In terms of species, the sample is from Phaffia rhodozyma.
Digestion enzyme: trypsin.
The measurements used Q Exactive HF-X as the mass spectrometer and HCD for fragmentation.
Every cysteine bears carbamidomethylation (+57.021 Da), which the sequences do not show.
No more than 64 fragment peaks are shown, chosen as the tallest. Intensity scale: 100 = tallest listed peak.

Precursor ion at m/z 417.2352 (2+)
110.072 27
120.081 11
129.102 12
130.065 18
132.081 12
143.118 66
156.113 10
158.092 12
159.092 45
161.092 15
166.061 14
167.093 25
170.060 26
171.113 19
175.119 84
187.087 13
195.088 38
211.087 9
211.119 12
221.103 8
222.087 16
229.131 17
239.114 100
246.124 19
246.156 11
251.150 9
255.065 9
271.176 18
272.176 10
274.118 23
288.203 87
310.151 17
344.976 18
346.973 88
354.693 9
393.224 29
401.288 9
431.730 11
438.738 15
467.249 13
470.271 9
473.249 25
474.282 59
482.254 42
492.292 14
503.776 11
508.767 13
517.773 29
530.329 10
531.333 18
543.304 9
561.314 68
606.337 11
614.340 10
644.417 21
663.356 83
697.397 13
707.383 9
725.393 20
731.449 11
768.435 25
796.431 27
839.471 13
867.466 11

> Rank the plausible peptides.
#1 GLGNVFAR [very high, 99%]

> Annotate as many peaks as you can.
| m/z | ion |
|---|---|
| 120.081 | immonium F |
| 143.118 | a2 |
| 158.092 | y1-NH3 |
| 171.113 | b2 |
| 175.119 | y1 |
| 229.131 | y2-NH3 |
| 246.156 | y2 |
| 393.224 | y3 |
| 474.282 | y4-H2O |
| 492.292 | y4 |
| 606.337 | y5 |
| 663.356 | y6 |

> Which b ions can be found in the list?
b2.

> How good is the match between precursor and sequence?
Calculated m/z: 417.2350; error: +0.4 ppm.

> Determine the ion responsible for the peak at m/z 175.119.
m/z: 175.119 | Ion: y1 | Description: the last residue (R), charge 1+